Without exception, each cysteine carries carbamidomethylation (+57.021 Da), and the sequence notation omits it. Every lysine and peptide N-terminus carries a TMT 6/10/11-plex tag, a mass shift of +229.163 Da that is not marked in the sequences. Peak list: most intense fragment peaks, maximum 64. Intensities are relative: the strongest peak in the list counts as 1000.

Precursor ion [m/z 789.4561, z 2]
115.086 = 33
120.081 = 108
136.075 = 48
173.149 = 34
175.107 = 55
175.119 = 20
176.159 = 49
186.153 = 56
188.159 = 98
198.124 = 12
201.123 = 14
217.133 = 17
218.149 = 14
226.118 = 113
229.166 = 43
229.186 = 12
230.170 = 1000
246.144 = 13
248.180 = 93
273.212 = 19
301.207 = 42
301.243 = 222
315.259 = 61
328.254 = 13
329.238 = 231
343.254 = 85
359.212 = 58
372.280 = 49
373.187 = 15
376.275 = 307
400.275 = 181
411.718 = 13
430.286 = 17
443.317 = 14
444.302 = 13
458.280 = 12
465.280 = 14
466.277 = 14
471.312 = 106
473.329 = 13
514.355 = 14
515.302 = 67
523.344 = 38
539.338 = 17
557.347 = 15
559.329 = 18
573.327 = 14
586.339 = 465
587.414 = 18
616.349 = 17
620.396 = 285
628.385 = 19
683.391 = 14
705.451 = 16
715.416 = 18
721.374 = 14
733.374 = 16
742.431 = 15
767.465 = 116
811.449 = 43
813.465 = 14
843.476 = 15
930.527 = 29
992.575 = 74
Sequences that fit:
1. VAADPQFPFK 99%
Modified residues: only the fixed ones
Calculated mass: 1576.9019 Da
Share of listed intensity explained: 72%
Cleavages seen: 9 of 9
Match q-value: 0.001
Residues whose order the peaks leave open: none
Matched peaks:
230.170 intact tag
586.339 b4
376.275 y1
620.396 y3
329.238 b1
301.243 a1
400.275 b2
767.465 y4
226.118 int(PQ)
120.081 Imm-F
471.312 b3
992.575 y6
372.280 a2
811.449 b6
523.344 y2
373.187 int(PQF)
443.317 a3
683.391 b5
198.124 int(PQ-CO)

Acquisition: Digest: trypsin. Measured on Q Exactive (HCD).